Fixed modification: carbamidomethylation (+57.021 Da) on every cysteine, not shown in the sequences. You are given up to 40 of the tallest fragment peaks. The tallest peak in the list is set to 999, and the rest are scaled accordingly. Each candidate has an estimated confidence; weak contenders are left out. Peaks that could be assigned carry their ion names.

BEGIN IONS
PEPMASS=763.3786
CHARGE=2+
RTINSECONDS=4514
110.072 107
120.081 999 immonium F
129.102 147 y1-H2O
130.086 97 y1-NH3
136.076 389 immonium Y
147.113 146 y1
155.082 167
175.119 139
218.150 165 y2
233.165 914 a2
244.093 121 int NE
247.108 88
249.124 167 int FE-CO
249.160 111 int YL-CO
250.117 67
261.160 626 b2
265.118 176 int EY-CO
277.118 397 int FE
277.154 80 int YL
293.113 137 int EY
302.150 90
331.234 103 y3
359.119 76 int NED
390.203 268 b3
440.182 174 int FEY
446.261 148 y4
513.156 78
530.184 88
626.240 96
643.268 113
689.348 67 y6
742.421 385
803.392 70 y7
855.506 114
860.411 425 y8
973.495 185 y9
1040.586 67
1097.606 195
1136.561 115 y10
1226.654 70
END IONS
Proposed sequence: IFEYLGNNEDIAK - 99%
Modifications: none
Elemental formula: C69H104N16O23
Calculated mass: 1524.7460 Da
Intensity explained: 77%

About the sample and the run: The sample is from Staphylococcus aureus. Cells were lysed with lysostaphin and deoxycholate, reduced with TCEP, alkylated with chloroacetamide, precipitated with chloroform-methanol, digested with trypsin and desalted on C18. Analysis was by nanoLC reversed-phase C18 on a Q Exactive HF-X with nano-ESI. The sample: strain: SA191REV (sequence type 239); material: cells; medium: LB. Peptides were generated by digestion with trypsin.